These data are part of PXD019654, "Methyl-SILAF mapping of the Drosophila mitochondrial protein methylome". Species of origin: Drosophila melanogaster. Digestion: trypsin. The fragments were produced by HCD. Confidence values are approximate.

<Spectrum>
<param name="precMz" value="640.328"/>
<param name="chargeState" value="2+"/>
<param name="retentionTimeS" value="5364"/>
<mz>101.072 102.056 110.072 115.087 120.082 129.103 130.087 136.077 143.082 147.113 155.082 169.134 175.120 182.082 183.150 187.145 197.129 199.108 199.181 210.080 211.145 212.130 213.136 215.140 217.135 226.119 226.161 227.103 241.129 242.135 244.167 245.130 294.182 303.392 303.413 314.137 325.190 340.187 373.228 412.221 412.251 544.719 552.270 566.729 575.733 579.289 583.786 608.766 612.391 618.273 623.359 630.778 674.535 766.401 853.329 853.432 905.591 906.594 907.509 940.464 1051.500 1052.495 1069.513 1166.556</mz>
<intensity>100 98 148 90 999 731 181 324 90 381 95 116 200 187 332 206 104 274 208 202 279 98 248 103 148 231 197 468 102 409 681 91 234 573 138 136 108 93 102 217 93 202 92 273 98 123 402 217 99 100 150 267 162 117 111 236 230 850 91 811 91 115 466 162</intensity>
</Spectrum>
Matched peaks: 147.11 -> y1 +K | 294.18 -> y2 +F | 552.27 -> y4 +EE | 766.40 -> y6 +TI | 853.43 -> y7 +S | 940.46 -> y8 +S | 1069.51 -> y9 +E | 1166.56 -> y10 +P | 583.79 -> y10 2+ | 211.15 -> b2 +LP | 340.19 -> b3 +E | 129.10 -> y1-H2O | 130.09 -> y1-NH3 | 1051.50 -> y9-H2O | 183.15 -> a2 | 314.14 -> internal-PES | 102.06 -> imm E | 120.08 -> imm F | 1052.50 -> y9-H2O 13C
ID: LPESSTIEEFK
Confidence: 0.99
Mods: none; Theoretical neutral mass: 1278.6343 Da; Matched intensity: 39%; Bonds covered: 8 of 10; Residues the ladder does not order: T6-I7